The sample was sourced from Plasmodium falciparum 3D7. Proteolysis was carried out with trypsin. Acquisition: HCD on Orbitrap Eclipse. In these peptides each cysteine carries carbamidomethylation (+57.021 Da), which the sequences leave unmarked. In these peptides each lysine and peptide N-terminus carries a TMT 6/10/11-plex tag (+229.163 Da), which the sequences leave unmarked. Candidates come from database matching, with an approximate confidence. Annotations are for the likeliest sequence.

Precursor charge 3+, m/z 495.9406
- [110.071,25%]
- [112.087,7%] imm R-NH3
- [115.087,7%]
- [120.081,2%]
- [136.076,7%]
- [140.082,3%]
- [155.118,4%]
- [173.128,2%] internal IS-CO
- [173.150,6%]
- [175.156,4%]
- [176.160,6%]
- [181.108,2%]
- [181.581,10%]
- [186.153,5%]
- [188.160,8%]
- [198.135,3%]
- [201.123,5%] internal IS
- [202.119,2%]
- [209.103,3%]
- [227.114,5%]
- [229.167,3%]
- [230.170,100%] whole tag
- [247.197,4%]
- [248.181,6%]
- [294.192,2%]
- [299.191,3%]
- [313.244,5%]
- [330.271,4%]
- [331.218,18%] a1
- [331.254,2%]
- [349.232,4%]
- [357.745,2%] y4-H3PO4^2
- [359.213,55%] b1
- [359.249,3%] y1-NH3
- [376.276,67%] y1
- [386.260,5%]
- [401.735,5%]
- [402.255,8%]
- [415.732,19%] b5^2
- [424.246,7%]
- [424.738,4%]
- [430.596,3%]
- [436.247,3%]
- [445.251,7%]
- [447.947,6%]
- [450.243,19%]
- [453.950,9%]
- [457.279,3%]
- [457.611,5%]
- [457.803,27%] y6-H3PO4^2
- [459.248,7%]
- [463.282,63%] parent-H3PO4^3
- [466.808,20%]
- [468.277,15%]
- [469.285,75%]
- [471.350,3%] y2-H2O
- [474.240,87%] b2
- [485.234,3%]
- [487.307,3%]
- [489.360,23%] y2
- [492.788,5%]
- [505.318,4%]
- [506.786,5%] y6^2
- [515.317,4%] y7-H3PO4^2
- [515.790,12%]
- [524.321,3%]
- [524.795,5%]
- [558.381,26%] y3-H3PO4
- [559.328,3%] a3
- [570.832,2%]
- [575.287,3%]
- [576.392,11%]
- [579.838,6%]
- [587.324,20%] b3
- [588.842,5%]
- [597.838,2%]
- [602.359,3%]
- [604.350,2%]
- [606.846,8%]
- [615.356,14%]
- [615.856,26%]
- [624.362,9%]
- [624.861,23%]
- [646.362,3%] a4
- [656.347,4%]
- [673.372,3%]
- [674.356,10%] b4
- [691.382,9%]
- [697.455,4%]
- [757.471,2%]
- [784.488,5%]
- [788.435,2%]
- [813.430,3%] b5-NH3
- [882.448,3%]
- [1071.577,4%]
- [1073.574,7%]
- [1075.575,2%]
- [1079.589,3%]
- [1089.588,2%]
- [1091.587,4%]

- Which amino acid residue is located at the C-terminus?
  Lysine, i.e. K.

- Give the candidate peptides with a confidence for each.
  1. EDISRS[Phospho]IK: almost certain, 98%

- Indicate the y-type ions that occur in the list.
  y1, y2 and y6.